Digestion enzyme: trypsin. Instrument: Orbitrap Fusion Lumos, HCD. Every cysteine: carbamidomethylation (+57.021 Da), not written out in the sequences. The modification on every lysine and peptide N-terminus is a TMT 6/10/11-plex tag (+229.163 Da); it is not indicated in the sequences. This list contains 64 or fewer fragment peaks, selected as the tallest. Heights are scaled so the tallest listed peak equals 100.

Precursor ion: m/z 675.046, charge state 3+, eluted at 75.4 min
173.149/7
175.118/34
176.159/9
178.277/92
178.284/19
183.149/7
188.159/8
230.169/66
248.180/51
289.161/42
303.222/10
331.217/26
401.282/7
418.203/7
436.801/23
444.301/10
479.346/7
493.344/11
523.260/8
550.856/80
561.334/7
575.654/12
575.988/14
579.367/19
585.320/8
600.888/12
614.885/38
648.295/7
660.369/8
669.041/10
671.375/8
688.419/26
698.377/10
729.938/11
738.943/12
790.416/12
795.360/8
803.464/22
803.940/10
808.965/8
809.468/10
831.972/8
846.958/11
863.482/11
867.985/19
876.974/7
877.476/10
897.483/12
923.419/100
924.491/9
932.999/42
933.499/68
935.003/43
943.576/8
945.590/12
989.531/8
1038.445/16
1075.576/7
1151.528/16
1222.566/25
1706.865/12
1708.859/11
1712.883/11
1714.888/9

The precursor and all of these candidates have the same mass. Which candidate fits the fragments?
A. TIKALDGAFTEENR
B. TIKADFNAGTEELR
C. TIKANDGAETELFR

TIKALDGAFTEENR, choice A.

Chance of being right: 99%
Annotated peaks: {"y1": 175.12, "tag ion": 230.17, "y2": 289.16, "a1": 303.22, "b1": 331.22, "b3 2+": 401.28, "y3": 418.20, "b4 2+": 436.80, "b2": 444.30, "b5 2+": 493.34, "b6 2+": 550.86, "b7 2+": 579.37, "b8 2+": 614.89, "y5": 648.30, "p-H2O 3+": 669.04, "b9 2+": 688.42, "b10-H2O 2+": 729.94, "b10 2+": 738.94, "y12 2+": 790.42, "y6": 795.36, "b11 2+": 803.46, "y13 2+": 846.96, "b12 2+": 867.99, "y8": 923.42, "y9": 1038.45, "y10": 1151.53, "y11": 1222.57}